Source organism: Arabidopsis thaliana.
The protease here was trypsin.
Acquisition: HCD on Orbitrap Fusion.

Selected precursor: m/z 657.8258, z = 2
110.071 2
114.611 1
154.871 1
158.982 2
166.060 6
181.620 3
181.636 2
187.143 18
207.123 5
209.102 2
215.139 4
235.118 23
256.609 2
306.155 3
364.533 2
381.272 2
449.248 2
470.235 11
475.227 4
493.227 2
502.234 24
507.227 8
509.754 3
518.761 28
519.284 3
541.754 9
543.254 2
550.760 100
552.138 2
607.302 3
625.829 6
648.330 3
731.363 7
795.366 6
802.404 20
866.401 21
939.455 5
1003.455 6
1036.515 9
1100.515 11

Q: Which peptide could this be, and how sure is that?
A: TLPHAM[+15.9949]ESVTGR [0.99]

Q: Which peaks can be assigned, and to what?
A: 519.284 = y5, 648.330 = y6, 795.366 = y7, 866.401 = y8, 1003.455 = y9, 502.234 = y9²⁺, 1100.515 = y10, 550.760 = y10²⁺, 607.302 = y11²⁺, 215.139 = b2, 449.248 = b4, 731.363 = y7-CH4SO, 802.404 = y8-CH4SO, 470.235 = y9-CH4SO²⁺, 493.227 = y9-H2O²⁺, 1036.515 = y10-CH4SO, 518.761 = y10-CH4SO²⁺, 541.754 = y10-H2O²⁺, 187.143 = a2, 625.829 = parent-CH4SO²⁺, 207.123 = int PH-CO, 209.102 = int HA, 235.118 = int PH, 306.155 = int PHA, 110.071 = Imm-H

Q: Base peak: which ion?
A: What appears at m/z 550.760 is y10²⁺, namely the last 10 residues (PHAMESVTGR), charge 2+.

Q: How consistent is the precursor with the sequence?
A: A theoretical m/z of 657.8272 puts the error at -2.1 ppm.

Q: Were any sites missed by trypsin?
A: None.